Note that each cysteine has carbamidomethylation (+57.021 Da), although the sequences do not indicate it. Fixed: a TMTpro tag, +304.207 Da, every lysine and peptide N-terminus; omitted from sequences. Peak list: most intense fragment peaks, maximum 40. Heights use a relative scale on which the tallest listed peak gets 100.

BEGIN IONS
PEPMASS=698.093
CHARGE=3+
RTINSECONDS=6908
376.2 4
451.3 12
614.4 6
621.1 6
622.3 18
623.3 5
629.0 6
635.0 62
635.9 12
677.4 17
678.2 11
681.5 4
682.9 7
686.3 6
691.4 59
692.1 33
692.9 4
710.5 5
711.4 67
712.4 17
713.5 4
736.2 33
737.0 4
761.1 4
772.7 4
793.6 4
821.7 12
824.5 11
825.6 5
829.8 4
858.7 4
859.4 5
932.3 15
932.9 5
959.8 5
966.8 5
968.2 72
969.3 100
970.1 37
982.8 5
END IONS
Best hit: AMDTLKIPYK (high, 99%)
Explained intensity: 46% | Cleavages seen: 8 of 9 | Neutral mass: 2091.257 Da | Order not shown by the fragments: T4-L5
Annotated peaks:
711.4  y3
635.0  b6++
691.4  b7++
736.2  y7++
622.3  b3
712.4  y3 isotope
451.3  y1
821.7  b9++
824.5  y4
629.0  y5++
614.4  y2
825.6  y4 isotope
623.3  b3 isotope
376.2  b1
793.6  y8++

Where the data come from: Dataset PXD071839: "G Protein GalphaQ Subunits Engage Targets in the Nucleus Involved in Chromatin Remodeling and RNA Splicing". The specimen is from Homo sapiens. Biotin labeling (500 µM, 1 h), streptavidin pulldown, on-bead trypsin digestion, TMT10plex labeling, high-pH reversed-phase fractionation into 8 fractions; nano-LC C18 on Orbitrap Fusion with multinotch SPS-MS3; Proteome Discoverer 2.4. Conditions of this sample: strain: HEK293A; material: cells; extract: streptavidin pulldown of biotinylated proteins; multiplexed conditions: Galphaq(Q209L)-TurboID, Galphaq(wild type)-TurboID, TurboID-CaaX control. Protein cleavage by trypsin. Instrument = Orbitrap Fusion; fragmentation = CID. The fragment scans are low resolution (about ±0.5 m/z).